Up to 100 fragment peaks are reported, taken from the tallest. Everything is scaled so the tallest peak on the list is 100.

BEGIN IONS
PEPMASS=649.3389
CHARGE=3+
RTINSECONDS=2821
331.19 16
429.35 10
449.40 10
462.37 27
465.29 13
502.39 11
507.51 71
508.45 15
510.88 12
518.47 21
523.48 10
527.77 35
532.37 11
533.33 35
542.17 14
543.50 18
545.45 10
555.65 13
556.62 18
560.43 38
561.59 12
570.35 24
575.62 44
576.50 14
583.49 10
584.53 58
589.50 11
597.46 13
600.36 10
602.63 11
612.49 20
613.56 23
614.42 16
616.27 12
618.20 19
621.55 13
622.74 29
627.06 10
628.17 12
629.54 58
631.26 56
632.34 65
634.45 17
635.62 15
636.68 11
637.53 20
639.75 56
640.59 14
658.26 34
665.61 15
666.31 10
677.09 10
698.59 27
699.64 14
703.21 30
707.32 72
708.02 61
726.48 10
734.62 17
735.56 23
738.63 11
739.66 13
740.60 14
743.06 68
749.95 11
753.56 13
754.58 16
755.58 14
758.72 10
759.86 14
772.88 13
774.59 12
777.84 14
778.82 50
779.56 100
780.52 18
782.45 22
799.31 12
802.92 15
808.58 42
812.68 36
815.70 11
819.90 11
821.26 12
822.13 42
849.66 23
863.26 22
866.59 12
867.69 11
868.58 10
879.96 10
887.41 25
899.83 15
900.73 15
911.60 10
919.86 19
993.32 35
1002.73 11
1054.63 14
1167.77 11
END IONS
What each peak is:
y7 779.56
b13 2+ 707.32
b14 2+ 743.06
y6 632.34
b11 2+ 584.53
b15 2+ 808.58
y5 533.33
b10 2+ 527.77
b12 2+ 658.26
y4 462.37
y12 2+ 618.20
y7 iso1 780.52
y3 331.19
b17 2+ 900.73
b10 1054.63
b5 597.46
y10 2+ 532.37
b11 1167.77
y11 2+ 589.50
ID: DIRVIDGNNGLFVAMPSK, 0.90
Mods: none; Error: -7.3 ppm; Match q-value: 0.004; Species: Bacillus subtilis; Measured neutral mass: 1944.995 Da; Specificity: one end was not made by the enzyme

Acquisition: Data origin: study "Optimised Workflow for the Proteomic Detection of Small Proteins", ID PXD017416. The sample is from Bacillus subtilis subsp. subtilis str. 168. Sample conditions: strain: 168 trp+; material: cells (intracellular proteins); extract: Lys-C digest; method: LTQ Orbitrap Elite, CID. The peptide ions were fragmented by CID. The fragment scans are low resolution (about ±0.5 m/z).